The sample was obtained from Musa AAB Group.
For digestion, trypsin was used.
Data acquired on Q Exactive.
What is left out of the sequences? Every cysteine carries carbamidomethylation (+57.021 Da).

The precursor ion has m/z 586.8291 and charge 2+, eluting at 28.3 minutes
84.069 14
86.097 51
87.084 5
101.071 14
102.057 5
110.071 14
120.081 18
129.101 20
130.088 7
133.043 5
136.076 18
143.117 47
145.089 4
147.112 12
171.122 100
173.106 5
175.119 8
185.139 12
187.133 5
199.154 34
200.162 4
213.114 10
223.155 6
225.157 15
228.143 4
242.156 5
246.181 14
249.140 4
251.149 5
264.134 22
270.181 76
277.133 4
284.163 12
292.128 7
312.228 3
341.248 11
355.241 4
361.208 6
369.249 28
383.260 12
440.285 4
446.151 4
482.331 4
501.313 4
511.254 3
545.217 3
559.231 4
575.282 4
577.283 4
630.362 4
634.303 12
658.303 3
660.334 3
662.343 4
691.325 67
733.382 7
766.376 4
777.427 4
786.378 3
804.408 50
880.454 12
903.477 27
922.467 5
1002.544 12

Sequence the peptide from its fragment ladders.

Taking the precursor at m/z 586.8291 with its charge of 2+, we get a neutral mass of 1171.644 Da.

y series, read from the C-terminus, starting from water plus a proton (19.018):
y1 147.112: +128.094 = K
y2 246.181: +99.069 = V
y3 361.208: +115.027 = D
y5 577.283: +216.075 = possibly D + T, or E + S
y6 634.303: +57.020 = G
y7 691.325: +57.022 = G
y8 804.408: +113.083 = L/I
y9 903.477: +99.069 = V
y10 1002.544: +99.067 = V
Gap between the last y ion and the whole peptide (MH+): 170.11 = possibly A + V, or G + L/I

b series, read from the N-terminus, starting from a proton (1.007):
b? 270.181: +269.174 = possibly L/I + R
b? 369.249: +99.068 = V
b? 482.331: +113.082 = L/I

Result: [gap 170.11]VVLGG[gap 216.075]DVK, incomplete where a mass is shown. Leu and Ile weigh the same, so both are written L.

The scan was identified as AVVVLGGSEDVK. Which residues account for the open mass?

- AV: calculated 170.106, observed 170.11
- SE: calculated 216.075, observed 216.075
Total: 1171.645 Da calculated, 1171.644 Da from the precursor.

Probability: 0.99
Peak labels: [(147.112, "y1"), (246.181, "y2"), (361.208, "y3"), (577.283, "y5"), (634.303, "y6"), (691.325, "y7"), (804.408, "y8"), (903.477, "y9"), (1002.544, "y10"), (270.181, "b3"), (369.249, "b4"), (482.331, "b5"), (129.101, "y1-H2O"), (130.088, "y1-NH3"), (143.117, "a2"), (312.228, "internal-VVL"), (86.097, "imm(L/I)")]